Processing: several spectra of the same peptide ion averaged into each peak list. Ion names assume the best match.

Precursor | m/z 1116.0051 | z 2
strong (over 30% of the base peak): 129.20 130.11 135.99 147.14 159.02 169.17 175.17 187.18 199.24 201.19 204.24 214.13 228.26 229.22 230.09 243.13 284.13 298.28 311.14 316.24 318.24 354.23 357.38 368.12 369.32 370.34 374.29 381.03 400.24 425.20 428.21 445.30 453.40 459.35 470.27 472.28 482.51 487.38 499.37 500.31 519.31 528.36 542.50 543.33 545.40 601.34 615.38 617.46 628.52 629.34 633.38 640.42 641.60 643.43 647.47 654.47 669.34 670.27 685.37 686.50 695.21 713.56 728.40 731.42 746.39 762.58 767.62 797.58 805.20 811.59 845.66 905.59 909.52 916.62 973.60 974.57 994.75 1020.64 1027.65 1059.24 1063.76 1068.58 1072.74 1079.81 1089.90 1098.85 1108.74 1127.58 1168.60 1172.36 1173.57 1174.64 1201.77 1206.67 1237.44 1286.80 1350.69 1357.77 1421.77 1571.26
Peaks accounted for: y1+ +K = 147.14, y3+ +NL = 374.29, y4+ +A = 445.30, y6+ +GM = 633.38, y7+ +E = 762.58, y8+ +M(ox) = 909.52, y10+ +QA = 1108.74, y11+ +E = 1237.44, y12+ +L = 1350.69, y13+ +A = 1421.77, y15++ +AE = 811.59, b2+ +YM(ox) = 311.14, b3+ +G = 368.12, y6-H2O+ = 615.38
Candidate: YM(ox)GLEAEALEQAM(ox)EGMANLK, 99%
Modifications: oxidation on M2 and oxidation on M13
Elemental formula: C93H151N23O34S3
Theoretical neutral mass: 2229.9956 Da
Residues whose order the peaks leave open: Y1-M2, L4-E5, A6-E7, Q11-A12, G15-M16, N18-L19

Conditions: Organism: Zea mays. The spectra were recorded with HCD fragmentation. Fragment tolerance: 0.5 m/z.